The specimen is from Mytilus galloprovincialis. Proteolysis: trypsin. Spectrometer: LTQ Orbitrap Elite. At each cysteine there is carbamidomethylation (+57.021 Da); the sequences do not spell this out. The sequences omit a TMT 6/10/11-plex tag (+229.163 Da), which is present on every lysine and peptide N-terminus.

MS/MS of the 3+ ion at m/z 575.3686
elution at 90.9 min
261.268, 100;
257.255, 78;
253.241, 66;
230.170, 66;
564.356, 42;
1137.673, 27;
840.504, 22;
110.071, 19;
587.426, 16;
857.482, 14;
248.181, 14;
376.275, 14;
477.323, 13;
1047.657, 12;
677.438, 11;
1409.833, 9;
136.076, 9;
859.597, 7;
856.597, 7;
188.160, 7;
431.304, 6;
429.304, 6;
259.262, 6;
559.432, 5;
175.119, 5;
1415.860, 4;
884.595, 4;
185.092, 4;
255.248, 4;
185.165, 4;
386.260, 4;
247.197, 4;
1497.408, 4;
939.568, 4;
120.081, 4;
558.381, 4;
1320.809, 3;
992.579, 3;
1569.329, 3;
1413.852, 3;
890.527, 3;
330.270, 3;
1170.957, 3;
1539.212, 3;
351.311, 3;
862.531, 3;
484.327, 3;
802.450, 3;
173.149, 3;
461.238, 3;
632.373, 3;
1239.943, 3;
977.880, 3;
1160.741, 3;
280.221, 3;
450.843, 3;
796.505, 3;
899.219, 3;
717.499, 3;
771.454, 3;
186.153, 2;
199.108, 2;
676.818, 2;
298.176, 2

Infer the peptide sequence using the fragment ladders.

For the precursor at m/z 575.3686 in charge state 3+, the neutral mass is 1723.084 Da.

The y-ion series, read from the C-terminus, with a start of 19.018 (water plus a proton):
y1 376.275: +357.257 = K(+229.16)
y2 477.323: +101.048 = T
y3 564.356: +87.033 = S
y4 677.438: +113.082 = L/I
y5 840.504: +163.066 = Y
y6 939.568: +99.064 = V
y8 1137.673: +198.105 = a gap that may be P + T (this step gives no order)
Taking the last y ion from MH+ leaves 586.42 = K(+229.16) with the terminal +229.16

Stepping through the b ions from the N-terminus, beginning from a proton (1.007):
b1 587.426: +586.419 = K(+229.16) with the terminal +229.16
b(n) 884.595: +297.169 = a gap that this step does not resolve
b(n) 1047.657: +163.062 = Y
b(n) 1160.741: +113.084 = L/I
Taking water and the last b ion from MH+ leaves 545.34 = a gap that this step does not resolve

Sequence with mass gaps: K<gap 198.105>VYLSTK. Read L as L or I.

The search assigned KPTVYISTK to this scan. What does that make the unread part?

The gap of 198.105 is PT, calculated 198.100.
The peptide's calculated mass is 1723.085 Da.

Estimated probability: 99%
Fragment matches:
- 376.275: y1+
- 477.323: y2+
- 564.356: y3+
- 677.438: y4+
- 840.504: y5+
- 939.568: y6+
- 1137.673: y8+
- 587.426: b1+
- 884.595: b4+
- 1047.657: b5+
- 1160.741: b6+
- 559.432: a1+
- 856.597: a4+
- 298.176: internal PTV
- 461.238: internal PTVY
- 136.076: imm. Y
- 230.170: intact tag